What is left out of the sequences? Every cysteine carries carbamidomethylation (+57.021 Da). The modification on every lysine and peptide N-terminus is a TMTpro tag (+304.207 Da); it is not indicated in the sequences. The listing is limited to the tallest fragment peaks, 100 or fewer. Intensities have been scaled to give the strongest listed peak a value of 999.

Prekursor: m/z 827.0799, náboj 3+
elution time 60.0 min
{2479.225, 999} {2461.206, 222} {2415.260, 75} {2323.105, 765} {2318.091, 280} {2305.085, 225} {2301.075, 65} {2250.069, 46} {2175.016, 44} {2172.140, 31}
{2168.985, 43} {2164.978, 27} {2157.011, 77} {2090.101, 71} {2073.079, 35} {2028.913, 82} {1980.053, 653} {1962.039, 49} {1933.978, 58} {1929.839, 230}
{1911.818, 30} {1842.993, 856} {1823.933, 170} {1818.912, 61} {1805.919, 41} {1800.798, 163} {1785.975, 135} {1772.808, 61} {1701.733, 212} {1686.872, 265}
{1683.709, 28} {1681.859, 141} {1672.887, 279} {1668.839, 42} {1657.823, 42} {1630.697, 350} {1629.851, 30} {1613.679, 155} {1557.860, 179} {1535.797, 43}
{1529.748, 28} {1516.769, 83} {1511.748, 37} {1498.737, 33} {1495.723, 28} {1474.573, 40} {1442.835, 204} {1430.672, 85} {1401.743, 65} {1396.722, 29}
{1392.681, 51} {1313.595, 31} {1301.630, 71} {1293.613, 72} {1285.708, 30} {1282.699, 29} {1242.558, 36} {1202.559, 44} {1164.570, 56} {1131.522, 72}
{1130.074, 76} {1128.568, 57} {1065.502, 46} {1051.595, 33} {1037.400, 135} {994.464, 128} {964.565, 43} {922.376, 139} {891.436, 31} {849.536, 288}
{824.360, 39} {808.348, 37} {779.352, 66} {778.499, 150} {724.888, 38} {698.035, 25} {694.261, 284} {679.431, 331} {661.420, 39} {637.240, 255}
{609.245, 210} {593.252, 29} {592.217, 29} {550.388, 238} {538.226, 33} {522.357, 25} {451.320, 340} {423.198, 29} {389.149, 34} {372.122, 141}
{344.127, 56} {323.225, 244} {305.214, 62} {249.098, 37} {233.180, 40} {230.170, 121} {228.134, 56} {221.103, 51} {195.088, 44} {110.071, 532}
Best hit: CEVQ(-nh3)HGIDDSSDAVEVK
Reliability: long shot, 25%
Measured neutral mass: 2478.218 Da
Peaks accounted for: 451.320 is y1, 550.388 is y2, 679.431 is y3, 778.499 is y4, 849.536 is y5, 964.565 is y6, 1051.595 is y7, 1630.697 is b12, 1701.733 is b13, 1800.798 is b14, 1929.839 is b15, 2028.913 is b16, 661.420 is y3-H2O, 1657.823 is y13-H2O, 1613.679 is b12-NH3, 1683.709 is b13-H2O, 1911.818 is b15-H2O, 1772.808 is a14, 2479.225 is precursor, 423.198 is internal-HGID, 110.071 is imm. H, 305.214 is tag ion

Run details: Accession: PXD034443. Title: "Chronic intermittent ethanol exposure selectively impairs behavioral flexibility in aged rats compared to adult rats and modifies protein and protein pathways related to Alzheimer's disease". The sample was obtained from Rattus norvegicus. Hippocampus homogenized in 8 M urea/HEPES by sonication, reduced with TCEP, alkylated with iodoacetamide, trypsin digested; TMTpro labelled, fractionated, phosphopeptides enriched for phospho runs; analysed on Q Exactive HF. Recorded for this sample: material: hippocampus; time: young adult (8 weeks old at start); tmt mix: ethanol gavage and water gavage rats; fraction: 9. Proteins were subjected to digestion with trypsin. Mass spectrometer: Q Exactive HF.